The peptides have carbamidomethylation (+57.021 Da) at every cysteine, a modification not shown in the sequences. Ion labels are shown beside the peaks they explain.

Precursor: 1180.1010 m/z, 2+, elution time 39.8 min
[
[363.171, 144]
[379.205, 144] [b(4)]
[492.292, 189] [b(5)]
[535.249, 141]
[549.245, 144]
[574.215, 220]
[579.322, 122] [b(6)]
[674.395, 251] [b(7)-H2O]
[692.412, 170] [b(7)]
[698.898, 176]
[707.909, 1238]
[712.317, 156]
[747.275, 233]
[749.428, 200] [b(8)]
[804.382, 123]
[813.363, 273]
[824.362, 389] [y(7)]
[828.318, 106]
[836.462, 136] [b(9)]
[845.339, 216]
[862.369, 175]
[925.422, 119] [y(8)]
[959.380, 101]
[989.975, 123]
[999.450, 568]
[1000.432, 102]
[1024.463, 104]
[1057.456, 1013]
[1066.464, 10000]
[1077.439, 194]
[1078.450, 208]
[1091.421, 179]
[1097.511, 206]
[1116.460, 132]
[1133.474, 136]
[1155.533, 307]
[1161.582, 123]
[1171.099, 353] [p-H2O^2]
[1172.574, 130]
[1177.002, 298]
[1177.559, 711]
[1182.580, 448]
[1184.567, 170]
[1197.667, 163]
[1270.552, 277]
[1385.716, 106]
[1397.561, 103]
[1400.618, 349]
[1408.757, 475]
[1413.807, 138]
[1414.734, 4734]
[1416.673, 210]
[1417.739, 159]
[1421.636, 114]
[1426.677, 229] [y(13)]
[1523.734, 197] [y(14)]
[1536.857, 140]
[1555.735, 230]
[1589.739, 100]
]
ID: AAHVISIGSPTLSSLTPYCEAGK (90%)
PTMs: only the fixed ones
Calculated monoisotopic mass: 2358.1889 Da
Precursor mass error: -0.6 ppm
Cleavages seen: 9 of 22
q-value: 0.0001
Order not shown by the fragments: A1-V4, T11-L15, P17-K23

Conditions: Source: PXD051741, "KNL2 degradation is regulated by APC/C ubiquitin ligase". Sample organism: Arabidopsis thaliana. The sample: extract: IgG bead affinity purification, in-gel tryptic digest. The proteins had been digested by trypsin. The instrument used was maXis.